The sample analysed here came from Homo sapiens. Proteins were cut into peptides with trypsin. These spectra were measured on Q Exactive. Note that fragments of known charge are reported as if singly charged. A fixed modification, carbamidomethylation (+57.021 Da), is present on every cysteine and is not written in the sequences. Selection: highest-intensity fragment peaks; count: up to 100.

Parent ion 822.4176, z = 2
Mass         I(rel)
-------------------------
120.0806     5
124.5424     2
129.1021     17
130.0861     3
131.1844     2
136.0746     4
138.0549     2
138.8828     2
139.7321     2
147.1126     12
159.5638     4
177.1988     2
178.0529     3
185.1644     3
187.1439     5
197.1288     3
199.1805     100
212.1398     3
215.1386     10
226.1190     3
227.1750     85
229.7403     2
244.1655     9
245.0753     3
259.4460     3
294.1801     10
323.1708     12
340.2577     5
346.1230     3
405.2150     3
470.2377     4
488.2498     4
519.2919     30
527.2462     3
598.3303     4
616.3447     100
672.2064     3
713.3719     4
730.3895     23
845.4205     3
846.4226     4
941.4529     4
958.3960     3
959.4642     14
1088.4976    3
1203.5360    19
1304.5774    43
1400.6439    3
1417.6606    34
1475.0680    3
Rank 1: IILTDENDNPPQFK
Reliability: 99%
Modified residues: none | Formula: C73H114N18O25 | Calculated monoisotopic mass: 1642.8203 Da | Intensity explained: 89% | Protein: Protocadherin Fat 2 (FAT2, Q9NYQ8) | Protein positions: 2573-2586 | Species: Homo sapiens | Measured neutral mass: 1642.821 Da | Order not fixed by the main ion series: P11-Q12
Marked peaks:
mz,ion
120.0806,imm. F
129.1021,y1-H2O
130.0861,y1-NH3
147.1126,y1
187.1439,int. LT-CO
197.1288,int. LT-H2O
199.1805,a2
215.1386,int. LT
226.1190,int. PQ
227.1750,b2
245.0753,int. DE
294.1801,y2
323.1708,int. PPQ
340.2577,b3
346.1230,int. TDE
405.2150,y3-NH3
470.2377,int. PPQF
519.2919,y4
616.3447,y5
713.3719,y6-NH3
730.3895,y6
845.4205,y7
941.4529,y8-H2O
959.4642,y8
1088.4976,y9
1203.5360,y10
1304.5774,y11
1400.6439,y12-NH3
1417.6606,y12